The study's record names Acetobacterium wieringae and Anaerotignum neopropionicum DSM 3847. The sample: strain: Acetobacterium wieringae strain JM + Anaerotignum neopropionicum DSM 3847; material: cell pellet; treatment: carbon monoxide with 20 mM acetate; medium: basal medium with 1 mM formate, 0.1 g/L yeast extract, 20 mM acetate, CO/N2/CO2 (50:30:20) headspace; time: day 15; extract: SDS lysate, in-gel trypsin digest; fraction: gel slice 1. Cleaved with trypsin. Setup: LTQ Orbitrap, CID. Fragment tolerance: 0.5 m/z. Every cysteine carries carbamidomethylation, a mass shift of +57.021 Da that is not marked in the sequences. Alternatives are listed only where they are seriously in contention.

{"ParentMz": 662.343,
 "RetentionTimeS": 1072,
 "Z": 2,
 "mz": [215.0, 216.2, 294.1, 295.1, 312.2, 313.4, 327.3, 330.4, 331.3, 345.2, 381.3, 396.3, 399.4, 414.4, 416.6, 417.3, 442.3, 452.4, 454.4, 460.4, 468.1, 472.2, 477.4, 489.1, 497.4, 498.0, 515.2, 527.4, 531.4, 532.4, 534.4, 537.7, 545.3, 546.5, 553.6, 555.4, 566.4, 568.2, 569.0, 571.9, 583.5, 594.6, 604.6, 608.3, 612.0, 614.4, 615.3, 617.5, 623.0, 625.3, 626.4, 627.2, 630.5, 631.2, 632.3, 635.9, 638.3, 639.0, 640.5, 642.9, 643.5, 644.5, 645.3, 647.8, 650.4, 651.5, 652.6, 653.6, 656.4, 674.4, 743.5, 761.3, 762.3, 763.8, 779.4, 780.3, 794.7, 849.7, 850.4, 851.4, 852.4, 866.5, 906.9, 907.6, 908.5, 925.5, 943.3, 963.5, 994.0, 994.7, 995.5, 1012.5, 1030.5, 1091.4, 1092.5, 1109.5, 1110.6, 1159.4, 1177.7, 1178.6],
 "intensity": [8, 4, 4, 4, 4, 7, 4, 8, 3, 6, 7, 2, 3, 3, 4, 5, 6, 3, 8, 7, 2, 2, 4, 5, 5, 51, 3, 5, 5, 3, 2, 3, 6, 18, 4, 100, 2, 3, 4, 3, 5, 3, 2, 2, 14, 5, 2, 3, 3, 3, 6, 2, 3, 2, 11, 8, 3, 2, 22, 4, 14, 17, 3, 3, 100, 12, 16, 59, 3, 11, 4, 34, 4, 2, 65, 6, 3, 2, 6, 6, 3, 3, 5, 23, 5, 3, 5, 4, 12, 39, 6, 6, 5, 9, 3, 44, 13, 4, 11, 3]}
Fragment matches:
215.0 → b2
312.2 → b3-H2O
330.4 → b3
381.3 → y3
399.4 → b4-H2O
417.3 → b4
452.4 → y4
454.4 → y8++
498.0 → y9++
527.4 → b5-H2O
545.3 → b5
546.5 → y10-H2O++
555.4 → y10++
612.0 → y11++
632.3 → y6-H2O
650.4 → y6
651.5 → y6 isotope
653.6 → parent-H2O++
656.4 → b6-H2O
674.4 → b6
779.4 → y7
780.3 → y7 isotope
907.6 → y8
908.5 → y8 isotope
925.5 → b9-H2O
994.7 → y9
995.5 → y9 isotope
1030.5 → b10
1109.5 → y10
1110.6 → y10 isotope
1177.7 → b11
1178.6 → b11 isotope
Plausible peptides:
  TLDSKEPTASFK - firm
Mods: none
Formula: C58H94N14O21
Share of listed intensity explained: 65%
Bonds covered: 10 of 11
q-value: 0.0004
Protein: Pyruvate:ferredoxin oxidoreductase (nifJ_3, A0A136WEC6)
Taxon: Anaerotignum neopropionicum
Specificity: one end was not made by the enzyme
Order taken from the database: P7-T8